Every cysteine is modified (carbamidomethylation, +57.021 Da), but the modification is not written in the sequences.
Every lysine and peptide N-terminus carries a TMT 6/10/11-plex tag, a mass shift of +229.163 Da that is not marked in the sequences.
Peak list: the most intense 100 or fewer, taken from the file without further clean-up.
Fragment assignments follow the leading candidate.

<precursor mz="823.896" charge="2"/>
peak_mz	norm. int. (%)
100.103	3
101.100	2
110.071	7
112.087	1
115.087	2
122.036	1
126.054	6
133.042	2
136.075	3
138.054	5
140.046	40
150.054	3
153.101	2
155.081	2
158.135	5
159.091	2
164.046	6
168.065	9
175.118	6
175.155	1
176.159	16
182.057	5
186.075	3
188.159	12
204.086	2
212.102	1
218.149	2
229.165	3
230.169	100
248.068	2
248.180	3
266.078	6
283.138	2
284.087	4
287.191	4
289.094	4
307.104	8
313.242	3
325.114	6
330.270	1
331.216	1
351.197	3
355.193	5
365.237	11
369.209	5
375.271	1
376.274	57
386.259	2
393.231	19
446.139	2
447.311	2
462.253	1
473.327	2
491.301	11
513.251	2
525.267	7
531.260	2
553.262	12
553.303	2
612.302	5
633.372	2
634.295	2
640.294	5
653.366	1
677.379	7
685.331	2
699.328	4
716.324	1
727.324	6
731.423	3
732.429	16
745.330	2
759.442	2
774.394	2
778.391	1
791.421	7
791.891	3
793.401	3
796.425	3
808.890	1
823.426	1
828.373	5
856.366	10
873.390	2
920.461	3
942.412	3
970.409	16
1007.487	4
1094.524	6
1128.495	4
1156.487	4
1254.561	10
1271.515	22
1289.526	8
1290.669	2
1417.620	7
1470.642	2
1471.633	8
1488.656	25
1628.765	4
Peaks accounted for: 376.27 -> y1, 491.30 -> y2, 677.38 -> y3, 791.42 -> y4, 920.46 -> y5, 1007.49 -> y6, 1094.52 -> y7, 1254.56 -> y8, 393.23 -> b1, 553.26 -> b2, 640.29 -> b3, 727.32 -> b4, 856.37 -> b5, 970.41 -> b6, 1156.49 -> b7, 1271.52 -> b8, 774.39 -> y4-NH3, 365.24 -> a1, 525.27 -> a2, 612.30 -> a3, 699.33 -> a4, 828.37 -> a5, 942.41 -> a6, 1128.50 -> a7, 133.04 -> immonium C(cam), 136.08 -> immonium Y, 159.09 -> immonium W, 230.17 -> whole tag
Peptide candidates:
1) YCSSENWDK (very high)
Chemical formula: C66[13C]8H109N15[15N]2O23S
Share of listed intensity explained: 52%
Bonds covered: 8 of 8
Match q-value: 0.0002
Neutral mass: 1645.777 Da
Residues the ladder does not order: none

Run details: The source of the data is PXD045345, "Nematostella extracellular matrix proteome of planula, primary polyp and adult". Organism(s): Nematostella vectensis. Conditions of this sample: material: decellularized mesoglea (extracellular matrix). The sample was digested using trypsin. The instrument used was Q Exactive.